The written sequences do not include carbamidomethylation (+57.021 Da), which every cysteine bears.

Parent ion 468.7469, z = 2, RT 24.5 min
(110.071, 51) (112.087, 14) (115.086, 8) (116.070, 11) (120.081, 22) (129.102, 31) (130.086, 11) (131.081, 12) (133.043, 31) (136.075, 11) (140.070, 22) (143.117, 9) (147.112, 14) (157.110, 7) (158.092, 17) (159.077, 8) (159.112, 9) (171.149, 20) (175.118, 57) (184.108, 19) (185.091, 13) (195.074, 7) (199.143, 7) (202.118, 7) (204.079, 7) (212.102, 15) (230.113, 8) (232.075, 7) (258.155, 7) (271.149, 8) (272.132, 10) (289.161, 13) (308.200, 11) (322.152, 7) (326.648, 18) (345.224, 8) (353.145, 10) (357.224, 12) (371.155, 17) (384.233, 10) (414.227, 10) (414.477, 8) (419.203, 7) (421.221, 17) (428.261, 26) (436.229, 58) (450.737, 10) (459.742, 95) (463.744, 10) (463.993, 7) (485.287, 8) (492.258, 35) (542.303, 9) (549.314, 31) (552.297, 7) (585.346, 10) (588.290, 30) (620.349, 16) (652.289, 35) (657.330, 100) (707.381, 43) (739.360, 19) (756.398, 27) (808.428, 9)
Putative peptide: QTSAIFNR
Estimated confidence: secure
Modifications: none | Monoisotopic mass: 935.4825 Da | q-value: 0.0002 | Protein: Chromatin-remodeling ATPase INO80 (INO80, Q9ULG1) | Precursor neutral mass: 935.479 Da | Order taken from the database: none
Fragment assignments: {"112.087": "immonium R-17", "120.081": "immonium F", "158.092": "y1-17", "175.118": "y1", "202.118": "a2", "212.102": "b2-18", "230.113": "b2", "271.149": "y2-18", "272.132": "y2-17", "289.161": "y2", "371.155": "b4-17", "419.203": "y3-17", "436.229": "y3", "459.742": "precursor-18^2", "549.314": "y4", "620.349": "y5", "707.381": "y6", "808.428": "y7"}

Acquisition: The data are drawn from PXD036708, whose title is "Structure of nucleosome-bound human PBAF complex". The biological source of the sample is Homo sapiens. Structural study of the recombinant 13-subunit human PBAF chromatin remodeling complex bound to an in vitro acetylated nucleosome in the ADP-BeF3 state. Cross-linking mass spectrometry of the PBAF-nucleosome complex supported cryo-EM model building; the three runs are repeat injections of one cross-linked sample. Recorded for this sample: strain: Expi293F; material: purified recombinant PBAF complex bound to acetylated nucleosome; treatment: DSS cross-linking with ADP-BeF3. Protease: trypsin. MS2 spectra: HCD, acquired on Q Exactive.